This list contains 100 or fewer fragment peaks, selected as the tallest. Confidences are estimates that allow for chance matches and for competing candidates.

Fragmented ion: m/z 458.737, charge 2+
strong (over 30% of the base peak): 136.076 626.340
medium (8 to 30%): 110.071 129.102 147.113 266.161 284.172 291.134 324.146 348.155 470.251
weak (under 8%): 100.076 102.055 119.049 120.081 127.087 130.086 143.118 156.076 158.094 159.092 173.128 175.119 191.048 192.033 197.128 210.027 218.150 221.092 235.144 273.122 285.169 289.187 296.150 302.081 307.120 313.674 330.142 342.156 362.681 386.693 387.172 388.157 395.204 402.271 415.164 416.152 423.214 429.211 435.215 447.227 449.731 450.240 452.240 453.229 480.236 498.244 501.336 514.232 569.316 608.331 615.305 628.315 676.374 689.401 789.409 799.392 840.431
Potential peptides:
#1 [Formyl]-VYGVWHK (0.85)
PTMs: formylation on the N-terminus
Formula: C45H61N11O10
Intensity explained: 81%
Taxon: Saccharomyces cerevisiae
Precursor neutral mass: 915.459 Da
Labelled peaks: a1 at 100.08; H immonium at 110.07; y1-H2O at 129.10; y1-NH3 at 130.09; Y immonium at 136.08; y1 at 147.11; W immonium at 159.09; internal YG at 221.09; y2-H2O at 266.16; b2-H2O at 273.12; y2 at 284.17; b2 at 291.13; internal WH-CO at 296.15; y5++ at 313.67; internal WH at 324.15; b3-H2O at 330.14; b3 at 348.16; y6-NH3++ at 386.69; y6++ at 395.20; internal VWH at 423.21; b4-H2O at 429.21; b4 at 447.23; p-H2O++ at 449.73; y3-H2O at 452.24; y3-NH3 at 453.23; y3 at 470.25; internal GVWH at 480.24; y4 at 569.32; y5 at 626.34; y6 at 789.41

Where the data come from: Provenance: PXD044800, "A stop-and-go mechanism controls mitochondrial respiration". The material is from Saccharomyces cerevisiae. The study asks how assembly of respiratory complex IV and ATP synthase (complex V) is coordinated in yeast mitochondria, identifying the protein Mra1 as a brake on complex IV assembly. Mitochondria from wild-type and knockout yeast were analysed by complexome profiling (blue-native gel slices) and by differential label-free proteomics of triplicate mitochondrial preparations. Recorded for this sample: material: mitochondria. Protease for the digest: trypsin. What were the spectra measured on? Orbitrap Exploris 480.